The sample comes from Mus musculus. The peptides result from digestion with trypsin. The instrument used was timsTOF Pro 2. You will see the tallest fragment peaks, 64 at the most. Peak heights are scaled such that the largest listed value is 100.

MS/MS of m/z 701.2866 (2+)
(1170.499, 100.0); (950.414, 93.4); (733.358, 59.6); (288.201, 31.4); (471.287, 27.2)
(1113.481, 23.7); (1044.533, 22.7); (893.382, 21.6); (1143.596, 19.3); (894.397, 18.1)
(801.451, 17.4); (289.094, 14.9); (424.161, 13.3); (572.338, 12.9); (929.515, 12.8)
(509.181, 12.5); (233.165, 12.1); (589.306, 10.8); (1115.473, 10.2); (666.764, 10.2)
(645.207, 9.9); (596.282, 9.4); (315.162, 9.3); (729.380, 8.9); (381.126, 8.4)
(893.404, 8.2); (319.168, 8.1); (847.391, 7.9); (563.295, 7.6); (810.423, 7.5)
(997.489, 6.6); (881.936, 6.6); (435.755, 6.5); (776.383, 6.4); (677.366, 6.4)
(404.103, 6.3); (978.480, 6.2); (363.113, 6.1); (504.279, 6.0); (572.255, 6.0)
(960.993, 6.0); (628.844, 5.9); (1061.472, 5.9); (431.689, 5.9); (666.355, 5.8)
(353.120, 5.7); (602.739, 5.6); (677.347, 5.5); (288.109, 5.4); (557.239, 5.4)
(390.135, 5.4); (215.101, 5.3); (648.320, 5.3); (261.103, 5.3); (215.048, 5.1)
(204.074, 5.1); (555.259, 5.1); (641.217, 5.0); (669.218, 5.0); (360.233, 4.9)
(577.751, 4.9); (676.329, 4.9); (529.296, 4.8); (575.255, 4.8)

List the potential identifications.
- AC(+57.02)GYGC(+57.02)GSWDIR [99%]

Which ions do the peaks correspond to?
y2 (288.201) | y4 (589.306) | y5 (676.329) | y6 (733.358) | y7 (893.404) | y8 (950.414) | y9 (1113.481) | y9 2+ (557.239) | y10 (1170.499) | b3 (289.094) | b5 (509.181) | b6 (669.218) | a3 (261.103) | a6 (641.217)